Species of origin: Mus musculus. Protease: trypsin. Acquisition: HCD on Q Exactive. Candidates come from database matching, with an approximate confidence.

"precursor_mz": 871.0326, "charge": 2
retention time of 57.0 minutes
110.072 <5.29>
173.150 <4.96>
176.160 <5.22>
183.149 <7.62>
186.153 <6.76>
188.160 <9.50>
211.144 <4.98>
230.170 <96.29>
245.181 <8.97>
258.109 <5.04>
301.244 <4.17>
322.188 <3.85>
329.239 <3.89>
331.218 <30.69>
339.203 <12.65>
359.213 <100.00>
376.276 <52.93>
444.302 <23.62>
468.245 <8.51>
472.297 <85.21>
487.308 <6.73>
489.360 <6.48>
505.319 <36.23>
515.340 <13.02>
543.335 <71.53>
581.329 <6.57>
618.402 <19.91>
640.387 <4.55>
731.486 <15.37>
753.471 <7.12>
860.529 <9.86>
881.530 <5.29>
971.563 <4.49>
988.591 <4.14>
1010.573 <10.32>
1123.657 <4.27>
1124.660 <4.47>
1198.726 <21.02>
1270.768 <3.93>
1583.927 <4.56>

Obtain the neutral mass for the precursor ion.
The value is 1740.051 Da, the product of (m/z − 1.00728) and 2.

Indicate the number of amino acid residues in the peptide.
11 residues long.

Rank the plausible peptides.
(+229.16)-ELAPLQELIEK(+229.16)
P(correct): 99%
Competing matches: none close

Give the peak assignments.
y1 at 376.276, y2 at 505.319, y3 at 618.402, y4 at 731.486, y5 at 860.529, y6 at 988.591, y8 at 1198.726, b1 at 359.213, b2 at 472.297, b3 at 543.335, b4 at 640.387, b5 at 753.471, b6 at 881.530, b7 at 1010.573, b8 at 1123.657, y2-H2O at 487.308, y6-NH3 at 971.563, a1 at 331.218, a2 at 444.302, a3 at 515.340, int PL-CO at 183.149, int PL at 211.144, int QE at 258.109, int PLQ at 339.203, int PLQE at 468.245, int PLQEL at 581.329, cleaved tag at 230.170, b8 M+1 at 1124.660